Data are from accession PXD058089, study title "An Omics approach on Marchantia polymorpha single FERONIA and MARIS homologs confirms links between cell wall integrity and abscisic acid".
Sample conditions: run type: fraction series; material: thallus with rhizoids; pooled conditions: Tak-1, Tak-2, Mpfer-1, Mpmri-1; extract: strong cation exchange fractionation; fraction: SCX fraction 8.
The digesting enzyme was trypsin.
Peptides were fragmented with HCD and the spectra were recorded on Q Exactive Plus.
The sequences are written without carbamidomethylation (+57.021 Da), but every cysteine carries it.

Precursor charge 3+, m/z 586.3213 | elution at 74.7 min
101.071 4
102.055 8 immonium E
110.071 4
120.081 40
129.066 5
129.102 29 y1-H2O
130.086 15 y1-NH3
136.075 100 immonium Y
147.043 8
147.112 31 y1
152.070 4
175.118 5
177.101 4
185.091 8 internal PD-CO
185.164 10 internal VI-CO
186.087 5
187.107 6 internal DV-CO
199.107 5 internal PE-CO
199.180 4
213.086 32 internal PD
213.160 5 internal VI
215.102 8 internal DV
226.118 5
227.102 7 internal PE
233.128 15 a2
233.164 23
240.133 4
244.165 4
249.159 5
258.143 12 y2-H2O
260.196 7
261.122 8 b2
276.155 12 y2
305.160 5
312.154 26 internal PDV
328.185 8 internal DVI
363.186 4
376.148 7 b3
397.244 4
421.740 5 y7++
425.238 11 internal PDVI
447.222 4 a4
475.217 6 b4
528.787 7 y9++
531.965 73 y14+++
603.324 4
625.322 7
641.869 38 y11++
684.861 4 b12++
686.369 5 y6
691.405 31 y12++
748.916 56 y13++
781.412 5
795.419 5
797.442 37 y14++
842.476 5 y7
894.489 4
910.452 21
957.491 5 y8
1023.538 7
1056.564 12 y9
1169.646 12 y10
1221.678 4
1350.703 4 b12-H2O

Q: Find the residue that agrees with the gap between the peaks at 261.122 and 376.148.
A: A difference of 115.026 is observed; it matches aspartate (D), residue mass 115.027.

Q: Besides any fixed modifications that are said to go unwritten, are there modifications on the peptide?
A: The answer is no.

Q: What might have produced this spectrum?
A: YPDVIIVDRPEAIEK
Assignment confidence: 99%